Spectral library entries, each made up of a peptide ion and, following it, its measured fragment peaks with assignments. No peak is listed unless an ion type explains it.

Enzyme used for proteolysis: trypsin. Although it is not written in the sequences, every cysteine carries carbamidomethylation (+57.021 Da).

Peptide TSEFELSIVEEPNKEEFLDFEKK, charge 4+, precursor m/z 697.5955
102.055(27.5)(immonium E) 120.081(100.0)(immonium F) 129.102(86.0)(y(1)-H2O) 130.086(24.8)(y(1)-NH3) 147.113(62.2)(y(1))
161.092(43.5)(a(2)) 171.076(21.2)(b(2)-H2O) 189.087(31.3)(b(2)) 275.207(27.5)(y(2)) 300.119(21.0)(b(3)-H2O)
551.318(28.4)(y(4)) 666.344(25.3)(y(5)) 762.388(60.5)(y(12)^2) 776.345(18.8)(b(7)-H2O) 779.425(13.6)(y(6))
817.904(30.3)(y(13)-H2O^2) 826.910(16.1)(y(13)^2) 882.430(22.1)(y(14)-H2O^2) 891.434(35.2)(y(14)^2) 926.493(13.6)(y(7))
940.964(54.8)(y(15)^2) 997.509(22.7)(y(16)^2) 1041.026(37.9)(y(17)^2) 1097.569(21.4)(y(18)^2) 1184.573(12.7)(y(9))
1523.768(13.5)(y(12)) 1524.771(17.0)(y(12) 13C)
Probability correct: 99%